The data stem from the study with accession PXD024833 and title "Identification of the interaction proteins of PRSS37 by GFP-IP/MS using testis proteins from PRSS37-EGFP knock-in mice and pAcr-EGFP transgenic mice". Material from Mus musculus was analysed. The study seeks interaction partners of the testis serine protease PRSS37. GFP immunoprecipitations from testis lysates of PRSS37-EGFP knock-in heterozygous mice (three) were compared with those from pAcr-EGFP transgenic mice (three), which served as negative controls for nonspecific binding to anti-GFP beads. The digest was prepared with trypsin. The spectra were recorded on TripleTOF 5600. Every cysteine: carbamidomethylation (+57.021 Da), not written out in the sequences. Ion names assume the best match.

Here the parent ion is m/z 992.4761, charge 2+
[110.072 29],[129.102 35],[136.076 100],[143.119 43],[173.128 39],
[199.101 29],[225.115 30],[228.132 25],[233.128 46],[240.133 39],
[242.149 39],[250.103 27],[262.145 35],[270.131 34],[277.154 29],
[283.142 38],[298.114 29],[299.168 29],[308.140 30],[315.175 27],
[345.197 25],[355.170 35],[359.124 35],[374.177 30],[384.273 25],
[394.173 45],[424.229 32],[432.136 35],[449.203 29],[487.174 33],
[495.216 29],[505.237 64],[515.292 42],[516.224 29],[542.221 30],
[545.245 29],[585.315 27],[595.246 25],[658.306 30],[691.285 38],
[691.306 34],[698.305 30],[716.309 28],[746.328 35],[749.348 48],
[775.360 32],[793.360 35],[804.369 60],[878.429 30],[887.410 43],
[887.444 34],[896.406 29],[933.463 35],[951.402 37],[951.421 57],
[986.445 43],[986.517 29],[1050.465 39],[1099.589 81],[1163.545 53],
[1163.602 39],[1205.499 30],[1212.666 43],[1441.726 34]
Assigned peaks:
505.237 y5
691.306 y7
951.421 y9
277.154 b2
1212.666 y12-CH4SO
1441.726 y15-CH4SO
374.177 b3-H2O
136.076 imm. Y
Top candidate: YLDSGGDILVM(ox)LGEGGESR (90%)
Modified residues: oxidation on M11; Theoretical neutral mass: 1982.9255 Da; Precursor mass error: +6.1 ppm; Intensity explained: 17%; Bond coverage: 4 of 18; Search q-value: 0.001; Taxon: Mus musculus